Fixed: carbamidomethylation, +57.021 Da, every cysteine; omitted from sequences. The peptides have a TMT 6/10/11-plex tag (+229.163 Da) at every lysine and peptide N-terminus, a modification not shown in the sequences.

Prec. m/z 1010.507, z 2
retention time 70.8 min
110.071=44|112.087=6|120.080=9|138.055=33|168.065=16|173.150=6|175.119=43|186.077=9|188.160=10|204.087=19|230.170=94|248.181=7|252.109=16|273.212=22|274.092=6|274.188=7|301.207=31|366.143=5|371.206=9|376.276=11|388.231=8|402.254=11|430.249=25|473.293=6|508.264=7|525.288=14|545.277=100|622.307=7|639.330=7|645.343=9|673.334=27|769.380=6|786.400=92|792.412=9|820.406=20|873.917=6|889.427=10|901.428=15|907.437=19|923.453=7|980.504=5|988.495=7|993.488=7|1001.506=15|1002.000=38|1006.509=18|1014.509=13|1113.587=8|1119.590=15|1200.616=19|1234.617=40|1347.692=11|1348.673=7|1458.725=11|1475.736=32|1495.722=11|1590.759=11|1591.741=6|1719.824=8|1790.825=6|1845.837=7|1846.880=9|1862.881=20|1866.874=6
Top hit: AEDQFSVIDFNHNVR
Match probability: 99%
Modifications: only the fixed ones; Chemical formula: C86[13C]4H135N24[15N]O28; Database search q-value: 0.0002; Measured neutral mass: 2018.999 Da; Order not fixed by the main ion series: none
Fragment matches:
110.071=44 imm(H)|112.087=6 imm(R-NH3)|120.080=9 imm(F)|138.055=33 unassigned|168.065=16 unassigned|173.150=6 unassigned|175.119=43 y(1)|186.077=9 unassigned|188.160=10 unassigned|204.087=19 unassigned|230.170=94 tag ion|248.181=7 unassigned|252.109=16 internal NH|273.212=22 a(1)|274.092=6 unassigned|274.188=7 y(2)|301.207=31 b(1)|366.143=5 unassigned|371.206=9 y(3)-NH3|376.276=11 unassigned|388.231=8 y(3)|402.254=11 a(2)|430.249=25 b(2)|473.293=6 unassigned|508.264=7 y(4)-NH3|525.288=14 y(4)|545.277=100 b(3)|622.307=7 y(5)-NH3|639.330=7 y(5)|645.343=9 a(4)|673.334=27 b(4)|769.380=6 y(6)-NH3|786.400=92 y(6)|792.412=9 a(5)|820.406=20 b(5)|873.917=6 b(13)++|889.427=10 b(6)-H2O|901.428=15 y(7)|907.437=19 b(6)|923.453=7 b(14)++|980.504=5 unassigned|988.495=7 b(7)-H2O|993.488=7 unassigned|1001.506=15 prec-H2O++|1002.000=38 prec-NH3++|1006.509=18 b(7)|1014.509=13 y(8)|1113.587=8 y(9)|1119.590=15 b(8)|1200.616=19 y(10)|1234.617=40 b(9)|1347.692=11 y(11)|1348.673=7 unassigned|1458.725=11 y(12)-NH3|1475.736=32 y(12)|1495.722=11 b(11)|1590.759=11 y(13)|1591.741=6 unassigned|1719.824=8 y(14)|1790.825=6 unassigned|1845.837=7 unassigned|1846.880=9 unassigned|1862.881=20 unassigned|1866.874=6 unassigned

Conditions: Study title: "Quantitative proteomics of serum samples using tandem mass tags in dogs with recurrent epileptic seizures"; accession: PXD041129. Sample: Canis lupus. Experimental condition: material: serum. Proteins were cut into peptides with trypsin. The instrument used was Q Exactive.